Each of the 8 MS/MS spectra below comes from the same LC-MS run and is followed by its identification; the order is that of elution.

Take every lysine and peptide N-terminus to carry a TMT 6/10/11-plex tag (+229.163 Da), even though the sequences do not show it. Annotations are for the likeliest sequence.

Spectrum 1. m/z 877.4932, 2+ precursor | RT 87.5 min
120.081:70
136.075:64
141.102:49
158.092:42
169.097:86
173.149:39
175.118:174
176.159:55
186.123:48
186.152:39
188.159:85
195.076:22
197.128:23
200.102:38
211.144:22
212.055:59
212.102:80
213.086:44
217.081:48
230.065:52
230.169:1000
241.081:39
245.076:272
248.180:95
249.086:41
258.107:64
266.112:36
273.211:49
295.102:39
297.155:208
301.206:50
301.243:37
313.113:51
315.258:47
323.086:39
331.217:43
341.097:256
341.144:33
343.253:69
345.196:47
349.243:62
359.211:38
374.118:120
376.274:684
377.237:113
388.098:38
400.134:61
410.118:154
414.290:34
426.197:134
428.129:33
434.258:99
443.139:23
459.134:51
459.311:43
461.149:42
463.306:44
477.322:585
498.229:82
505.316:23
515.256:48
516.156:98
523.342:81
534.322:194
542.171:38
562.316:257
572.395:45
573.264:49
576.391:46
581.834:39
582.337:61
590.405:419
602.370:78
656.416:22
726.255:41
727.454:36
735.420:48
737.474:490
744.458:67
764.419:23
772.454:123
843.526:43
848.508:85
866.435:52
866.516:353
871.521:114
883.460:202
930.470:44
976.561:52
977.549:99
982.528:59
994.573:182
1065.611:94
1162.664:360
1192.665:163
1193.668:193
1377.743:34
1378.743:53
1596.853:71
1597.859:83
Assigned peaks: [(175.12, "y1"), (515.26, "y4"), (883.46, "y8"), (982.53, "y9"), (1192.67, "y11"), (1377.74, "y13"), (377.24, "b1"), (434.26, "b2"), (562.32, "b3"), (772.45, "b5"), (871.52, "b6"), (158.09, "y1-NH3"), (498.23, "y4-NH3"), (866.44, "y8-NH3"), (349.24, "a1"), (534.32, "a3"), (744.46, "a5"), (843.53, "a6"), (120.08, "F immonium"), (230.17, "cleaved tag"), (1193.67, "y11+i"), (1378.74, "y13+i")]
Candidate sequences:
* FGQPIVPGLTPNER (confident, 99%)
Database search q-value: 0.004

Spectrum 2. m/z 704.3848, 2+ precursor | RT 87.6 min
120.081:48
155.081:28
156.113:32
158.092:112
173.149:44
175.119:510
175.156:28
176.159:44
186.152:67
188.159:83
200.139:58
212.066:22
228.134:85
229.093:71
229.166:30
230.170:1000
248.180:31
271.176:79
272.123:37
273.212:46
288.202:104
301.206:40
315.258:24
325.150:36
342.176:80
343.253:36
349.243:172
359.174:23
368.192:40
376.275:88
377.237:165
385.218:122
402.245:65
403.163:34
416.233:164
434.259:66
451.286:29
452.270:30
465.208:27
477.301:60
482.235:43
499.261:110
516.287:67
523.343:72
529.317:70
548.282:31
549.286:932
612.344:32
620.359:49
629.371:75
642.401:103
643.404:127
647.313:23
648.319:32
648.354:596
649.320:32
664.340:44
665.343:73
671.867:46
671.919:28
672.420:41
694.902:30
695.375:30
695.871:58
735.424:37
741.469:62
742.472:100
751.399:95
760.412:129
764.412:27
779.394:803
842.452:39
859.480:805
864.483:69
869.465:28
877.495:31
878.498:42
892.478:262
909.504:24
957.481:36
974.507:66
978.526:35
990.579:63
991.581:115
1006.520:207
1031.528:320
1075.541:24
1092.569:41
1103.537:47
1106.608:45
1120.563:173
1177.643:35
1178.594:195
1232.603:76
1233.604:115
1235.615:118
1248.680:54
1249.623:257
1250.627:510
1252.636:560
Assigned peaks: [(175.12, "y1"), (288.20, "y2"), (402.25, "y3"), (516.29, "y4"), (629.37, "y5"), (760.41, "y6"), (859.48, "y7"), (974.51, "y8"), (1031.53, "y9"), (377.24, "b1"), (434.26, "b2"), (549.29, "b3"), (648.35, "b4"), (779.39, "b5"), (892.48, "b6"), (1006.52, "b7"), (1120.56, "b8"), (158.09, "y1-NH3"), (271.18, "y2-NH3"), (385.22, "y3-NH3"), (499.26, "y4-NH3"), (612.34, "y5-NH3"), (842.45, "y7-NH3"), (957.48, "y8-NH3"), (1103.54, "b8-NH3"), (349.24, "a1"), (620.36, "a4"), (751.40, "a5"), (864.48, "a6"), (978.53, "a7"), (1092.57, "a8"), (695.38, "p-H2O²⁺"), (695.87, "p-NH3²⁺"), (200.14, "int(LN-CO)"), (228.13, "int(LN)"), (229.09, "int(NN)"), (272.12, "int(GDV)"), (342.18, "int(LNN)"), (359.17, "int(MLN)"), (403.16, "int(GDVM)"), (120.08, "F immonium"), (230.17, "cleaved tag")]
Candidate sequences:
* FGDVMLNNLR (confident, 99%)
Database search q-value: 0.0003
Further peaks fit a co-eluting peptide: ADILVPGFTSR [z=2] - b2 416.23, b3 529.32, b4 642.40, y6 664.34, b5 741.47

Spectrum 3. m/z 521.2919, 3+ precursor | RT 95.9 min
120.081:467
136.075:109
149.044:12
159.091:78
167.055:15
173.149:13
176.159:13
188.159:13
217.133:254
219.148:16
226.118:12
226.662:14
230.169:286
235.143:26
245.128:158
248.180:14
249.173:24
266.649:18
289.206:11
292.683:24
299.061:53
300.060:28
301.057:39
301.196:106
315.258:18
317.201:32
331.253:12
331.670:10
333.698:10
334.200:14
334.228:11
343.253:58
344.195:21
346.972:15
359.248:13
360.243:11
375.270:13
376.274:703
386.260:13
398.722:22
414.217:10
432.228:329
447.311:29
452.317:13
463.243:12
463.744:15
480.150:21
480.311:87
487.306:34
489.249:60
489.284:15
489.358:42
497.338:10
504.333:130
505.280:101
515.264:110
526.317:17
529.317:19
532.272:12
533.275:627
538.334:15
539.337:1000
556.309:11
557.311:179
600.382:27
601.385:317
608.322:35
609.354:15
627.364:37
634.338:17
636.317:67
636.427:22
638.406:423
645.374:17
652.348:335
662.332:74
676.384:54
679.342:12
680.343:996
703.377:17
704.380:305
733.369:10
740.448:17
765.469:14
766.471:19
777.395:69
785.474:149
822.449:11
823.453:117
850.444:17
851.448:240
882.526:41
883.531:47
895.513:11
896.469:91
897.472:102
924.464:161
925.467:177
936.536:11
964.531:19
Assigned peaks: [(376.27, "y1"), (539.34, "y2"), (638.41, "y3"), (785.47, "y4"), (882.53, "y5"), (317.20, "b1"), (432.23, "b2"), (533.28, "b3"), (680.34, "b4"), (777.40, "b5"), (924.46, "b6"), (359.25, "y1-NH3"), (557.31, "y7-NH3²⁺"), (414.22, "b2-H2O"), (515.26, "b3-H2O"), (662.33, "b4-H2O"), (289.21, "a1"), (505.28, "a3"), (652.35, "a4"), (896.47, "a6"), (217.13, "int(FP-CO)"), (245.13, "int(FP)"), (344.20, "int(PFV)"), (120.08, "F immonium"), (136.08, "Y immonium"), (230.17, "cleaved tag"), (897.47, "a6+i"), (925.47, "b6+i")]
Candidate sequences:
* SDTFPFVYK (confident, 99%)
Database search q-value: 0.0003

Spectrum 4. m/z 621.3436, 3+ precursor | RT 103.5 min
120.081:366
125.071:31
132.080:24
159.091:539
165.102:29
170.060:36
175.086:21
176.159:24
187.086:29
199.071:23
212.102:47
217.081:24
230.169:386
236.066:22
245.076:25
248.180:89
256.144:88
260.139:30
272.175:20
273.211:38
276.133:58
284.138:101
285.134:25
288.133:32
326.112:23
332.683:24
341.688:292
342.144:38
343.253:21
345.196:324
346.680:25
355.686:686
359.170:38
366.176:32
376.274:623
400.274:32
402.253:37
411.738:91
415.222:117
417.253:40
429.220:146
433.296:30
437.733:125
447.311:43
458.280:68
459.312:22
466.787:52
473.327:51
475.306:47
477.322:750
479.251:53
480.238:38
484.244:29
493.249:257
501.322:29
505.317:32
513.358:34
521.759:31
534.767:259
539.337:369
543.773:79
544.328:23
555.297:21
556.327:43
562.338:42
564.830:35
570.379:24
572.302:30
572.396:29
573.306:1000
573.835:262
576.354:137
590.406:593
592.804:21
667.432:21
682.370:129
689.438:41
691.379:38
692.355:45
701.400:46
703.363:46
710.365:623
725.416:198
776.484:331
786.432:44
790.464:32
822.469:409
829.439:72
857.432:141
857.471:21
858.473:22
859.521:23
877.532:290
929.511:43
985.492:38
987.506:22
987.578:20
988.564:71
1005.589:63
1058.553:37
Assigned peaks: [(376.27, "y1"), (477.32, "y2"), (590.41, "y3"), (776.48, "y4"), (877.53, "y5"), (1005.59, "y6"), (345.20, "b1"), (458.28, "b2"), (573.31, "b3"), (710.37, "b4"), (355.69, "b4²⁺"), (857.43, "b5"), (429.22, "b5²⁺"), (985.49, "b6"), (493.25, "b6²⁺"), (543.77, "b7²⁺"), (459.31, "y2-H2O"), (572.40, "y3-H2O"), (859.52, "y5-H2O"), (987.58, "y6-H2O"), (988.56, "y6-NH3"), (555.30, "b3-H2O"), (692.36, "b4-H2O"), (346.68, "b4-H2O²⁺"), (484.24, "b6-H2O²⁺"), (534.77, "b7-H2O²⁺"), (682.37, "a4"), (829.44, "a5"), (260.14, "int(TW-CO)"), (276.13, "int(FQ)"), (285.13, "int(HF)"), (288.13, "int(TW)"), (366.18, "int(LDH)"), (120.08, "F immonium"), (159.09, "W immonium"), (230.17, "cleaved tag")]
Candidate sequences:
* DLDHFQTWLTK (confident, 99%)
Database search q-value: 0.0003

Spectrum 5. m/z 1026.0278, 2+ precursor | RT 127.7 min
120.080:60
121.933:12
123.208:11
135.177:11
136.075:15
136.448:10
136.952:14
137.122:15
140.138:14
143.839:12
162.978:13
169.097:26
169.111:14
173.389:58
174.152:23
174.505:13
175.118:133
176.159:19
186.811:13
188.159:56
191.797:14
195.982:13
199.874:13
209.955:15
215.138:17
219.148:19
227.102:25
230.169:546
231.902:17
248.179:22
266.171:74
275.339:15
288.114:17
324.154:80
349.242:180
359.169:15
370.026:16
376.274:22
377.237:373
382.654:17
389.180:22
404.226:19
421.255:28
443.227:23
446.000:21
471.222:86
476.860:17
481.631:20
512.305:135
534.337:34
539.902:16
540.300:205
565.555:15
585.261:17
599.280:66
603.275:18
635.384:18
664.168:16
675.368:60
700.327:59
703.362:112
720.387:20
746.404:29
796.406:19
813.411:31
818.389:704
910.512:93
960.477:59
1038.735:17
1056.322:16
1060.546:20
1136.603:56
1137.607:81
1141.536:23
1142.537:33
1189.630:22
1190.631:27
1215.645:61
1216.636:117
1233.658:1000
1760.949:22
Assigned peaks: [(175.12, "y1"), (421.26, "y3"), (534.34, "y4"), (635.38, "y5"), (910.51, "y7"), (1136.60, "y9"), (1233.66, "y10"), (377.24, "b1"), (540.30, "b2"), (703.36, "b3"), (818.39, "b4"), (1141.54, "b7"), (404.23, "y3-NH3"), (1215.65, "y10-H2O"), (1216.64, "y10-NH3"), (349.24, "a1"), (512.31, "a2"), (675.37, "a3"), (215.14, "int(TI)"), (227.10, "int(PE)"), (324.15, "int(PPE)"), (471.22, "int(PPEF)"), (599.28, "int(PPEFQ)"), (603.28, "int(PEFQT)"), (700.33, "int(PPEFQT)"), (120.08, "F immonium"), (136.08, "Y immonium"), (230.17, "cleaved tag")]
Candidate sequences:
* FYYDPPEFQTIFVR (confident, 99%)
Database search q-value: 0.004

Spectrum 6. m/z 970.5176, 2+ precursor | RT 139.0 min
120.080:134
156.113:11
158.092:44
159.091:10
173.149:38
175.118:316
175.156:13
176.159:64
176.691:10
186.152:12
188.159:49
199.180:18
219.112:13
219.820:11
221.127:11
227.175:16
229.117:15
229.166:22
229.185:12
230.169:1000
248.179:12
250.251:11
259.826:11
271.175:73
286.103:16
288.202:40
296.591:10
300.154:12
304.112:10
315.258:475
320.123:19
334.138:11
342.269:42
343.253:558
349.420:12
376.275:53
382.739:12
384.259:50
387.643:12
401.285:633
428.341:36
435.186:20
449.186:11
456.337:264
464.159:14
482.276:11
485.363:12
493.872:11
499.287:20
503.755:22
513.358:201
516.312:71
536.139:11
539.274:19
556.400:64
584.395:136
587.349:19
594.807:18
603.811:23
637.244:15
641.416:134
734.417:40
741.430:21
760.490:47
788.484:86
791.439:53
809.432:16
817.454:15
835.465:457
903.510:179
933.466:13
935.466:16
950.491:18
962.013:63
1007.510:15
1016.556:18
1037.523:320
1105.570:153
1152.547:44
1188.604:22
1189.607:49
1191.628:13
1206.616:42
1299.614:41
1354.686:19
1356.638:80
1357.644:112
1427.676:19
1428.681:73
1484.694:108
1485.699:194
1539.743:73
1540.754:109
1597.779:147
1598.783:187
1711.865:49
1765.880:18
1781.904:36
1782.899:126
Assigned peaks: [(175.12, "y1"), (288.20, "y2"), (401.29, "y3"), (516.31, "y4"), (587.35, "y5"), (734.42, "y6"), (835.47, "y7"), (950.49, "y8"), (1037.52, "y9"), (1152.55, "y10"), (1299.61, "y11"), (1356.64, "y12"), (1427.68, "y13"), (1484.69, "y14"), (1597.78, "y15"), (343.25, "b1"), (456.34, "b2"), (513.36, "b3"), (584.40, "b4"), (641.42, "b5"), (788.48, "b6"), (903.51, "b7"), (1105.57, "b9"), (1206.62, "b10"), (1539.74, "b13"), (158.09, "y1-NH3"), (271.18, "y2-NH3"), (384.26, "y3-NH3"), (499.29, "y4-NH3"), (817.45, "y7-H2O"), (933.47, "y8-NH3"), (1188.60, "b10-H2O"), (315.26, "a1"), (428.34, "a2"), (485.36, "a3"), (556.40, "a4"), (760.49, "a6"), (199.18, "int(LL-CO)"), (219.11, "int(FA)"), (227.18, "int(LL)"), (229.12, "int(DL)"), (286.10, "int(SDT-H2O)"), (300.15, "int(ADL)"), (304.11, "int(SDT)"), (320.12, "int(GFD)"), (334.14, "int(FAD)"), (435.19, "int(DTFA)"), (120.08, "F immonium"), (230.17, "cleaved tag"), (1357.64, "y12+i"), (1485.70, "y14+i"), (1540.75, "b13+i"), (1598.78, "y15+i")]
Candidate sequences:
* ILGAGFDSDTFADLLR (confident, 99%)
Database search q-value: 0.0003

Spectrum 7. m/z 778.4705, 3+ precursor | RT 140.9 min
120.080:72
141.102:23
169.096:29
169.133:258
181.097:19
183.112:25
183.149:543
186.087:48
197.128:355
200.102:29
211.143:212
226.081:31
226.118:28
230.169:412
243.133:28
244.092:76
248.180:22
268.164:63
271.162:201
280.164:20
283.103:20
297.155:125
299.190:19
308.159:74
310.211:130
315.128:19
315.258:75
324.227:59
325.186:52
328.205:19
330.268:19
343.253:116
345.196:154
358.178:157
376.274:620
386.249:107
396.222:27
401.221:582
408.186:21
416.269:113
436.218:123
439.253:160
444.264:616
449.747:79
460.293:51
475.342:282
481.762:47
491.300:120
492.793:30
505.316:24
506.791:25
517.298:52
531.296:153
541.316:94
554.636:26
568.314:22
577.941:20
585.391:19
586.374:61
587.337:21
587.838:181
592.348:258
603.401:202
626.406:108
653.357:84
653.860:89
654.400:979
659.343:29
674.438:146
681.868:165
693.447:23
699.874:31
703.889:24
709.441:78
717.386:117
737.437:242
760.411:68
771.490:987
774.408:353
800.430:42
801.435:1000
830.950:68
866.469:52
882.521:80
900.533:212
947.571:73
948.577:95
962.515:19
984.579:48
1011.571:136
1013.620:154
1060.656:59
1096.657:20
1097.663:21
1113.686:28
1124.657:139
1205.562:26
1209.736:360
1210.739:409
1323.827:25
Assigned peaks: [(376.27, "y1"), (475.34, "y2"), (603.40, "y3"), (674.44, "y4"), (771.49, "y5"), (386.25, "y5²⁺"), (900.53, "y6"), (1013.62, "y7"), (1209.74, "y9"), (345.20, "b1"), (444.26, "b2"), (541.32, "b3"), (654.40, "b4"), (801.44, "b5"), (1011.57, "b7"), (1124.66, "b8"), (585.39, "y3-H2O"), (586.37, "y3-NH3"), (882.52, "y6-H2O"), (737.44, "b5-CH4SO"), (947.57, "b7-CH4SO"), (1060.66, "b8-CH4SO"), (416.27, "a2"), (626.41, "a4"), (1096.66, "a8"), (141.10, "int(PA-CO)"), (169.10, "int(PA)"), (169.13, "int(VP-CO)"), (183.15, "int(PI-CO)"), (197.13, "int(VP)"), (200.10, "int(AQ)"), (211.14, "int(PI)"), (243.13, "int(IE)"), (297.16, "int(PAQ)"), (310.21, "int(VPI)"), (324.23, "int(PLL)"), (358.18, "int(PIM[Oxidation])"), (396.22, "int(PAQV)"), (439.25, "int(PVIE)"), (568.31, "int(PIM[Oxidation]PL)"), (230.17, "cleaved tag"), (1097.66, "a8+i"), (1210.74, "y9+i")]
Candidate sequences:
* DVPIM[Oxidation]PLLPVIEPAQVK (confident, 99%)
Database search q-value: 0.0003

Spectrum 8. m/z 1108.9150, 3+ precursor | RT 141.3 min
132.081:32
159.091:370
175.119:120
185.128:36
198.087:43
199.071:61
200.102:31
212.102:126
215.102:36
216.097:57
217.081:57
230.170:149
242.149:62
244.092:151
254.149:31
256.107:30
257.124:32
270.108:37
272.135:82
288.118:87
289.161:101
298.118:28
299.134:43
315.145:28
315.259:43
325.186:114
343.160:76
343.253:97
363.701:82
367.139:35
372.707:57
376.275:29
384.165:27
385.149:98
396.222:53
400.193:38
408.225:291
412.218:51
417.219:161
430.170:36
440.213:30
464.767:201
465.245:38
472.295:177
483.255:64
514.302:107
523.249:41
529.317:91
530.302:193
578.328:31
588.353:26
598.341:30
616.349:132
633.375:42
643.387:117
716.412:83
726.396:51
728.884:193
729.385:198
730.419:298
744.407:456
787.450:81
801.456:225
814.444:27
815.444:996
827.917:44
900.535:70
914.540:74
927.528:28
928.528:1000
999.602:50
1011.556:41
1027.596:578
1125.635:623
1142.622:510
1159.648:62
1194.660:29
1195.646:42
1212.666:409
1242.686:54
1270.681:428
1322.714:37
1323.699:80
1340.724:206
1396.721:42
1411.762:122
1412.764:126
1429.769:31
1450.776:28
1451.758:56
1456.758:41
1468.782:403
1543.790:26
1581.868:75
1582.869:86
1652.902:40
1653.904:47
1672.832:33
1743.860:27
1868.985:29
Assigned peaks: [(175.12, "y1"), (289.16, "y2"), (417.22, "y3"), (530.30, "y4"), (643.39, "y5"), (730.42, "y6"), (801.46, "y7"), (914.54, "y8"), (1125.64, "y10"), (1212.67, "y11"), (1340.72, "y12"), (1411.76, "y13"), (1468.78, "y14"), (1581.87, "y15"), (1652.90, "y16"), (1868.99, "y18"), (343.25, "b1"), (472.30, "b2"), (529.32, "b3"), (616.35, "b4"), (744.41, "b5"), (815.44, "b6"), (928.53, "b7"), (1027.60, "b8"), (1142.62, "b9"), (1270.68, "b10"), (1456.76, "b11"), (1543.79, "b12"), (1672.83, "b13"), (1743.86, "b14"), (272.14, "y2-NH3"), (400.19, "y3-NH3"), (1011.56, "y9-NH3"), (1194.66, "y11-H2O"), (1195.65, "y11-NH3"), (1322.71, "y12-H2O"), (1323.70, "y12-NH3"), (1450.78, "y14-H2O"), (1451.76, "y14-NH3"), (598.34, "b4-H2O"), (726.40, "b5-H2O"), (315.26, "a1"), (588.35, "a4"), (716.41, "a5"), (787.45, "a6"), (900.54, "a7"), (999.60, "a8"), (1242.69, "a10"), (185.13, "int(AL)"), (198.09, "int(SQ-H2O)"), (199.07, "int(SE-H2O)"), (200.10, "int(QA)"), (212.10, "int(PN)"), (215.10, "int(VD)"), (216.10, "int(SQ)"), (217.08, "int(SE)"), (242.15, "int(LQ)"), (244.09, "int(DQ)"), (257.12, "int(GAQ)"), (270.11, "int(SEA-H2O)"), (288.12, "int(SEA)"), (299.13, "int(SPN)"), (315.15, "int(QW)"), (325.19, "int(PNL)"), (343.16, "int(VDQ)"), (396.22, "int(PNLA)"), (412.22, "int(SPNL)"), (430.17, "int(DQW)"), (483.26, "int(PNLAS)"), (159.09, "W immonium"), (230.17, "cleaved tag"), (1412.76, "y13+i"), (1582.87, "y15+i"), (1653.90, "y16+i")]
Candidate sequences:
* LEGSQALVDQWSEALGAQSPNLASLLQNR (confident, 99%)
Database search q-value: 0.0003

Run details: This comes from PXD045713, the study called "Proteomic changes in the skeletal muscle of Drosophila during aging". Sample: Drosophila melanogaster. Sample details: run type: fraction series; strain: w1118; material: thorax (skeletal muscle), male; mixed conditions: age 1 week and 8 weeks; fraction: 4. enzyme=trypsin. Which instrument and fragmentation? Orbitrap Fusion and HCD.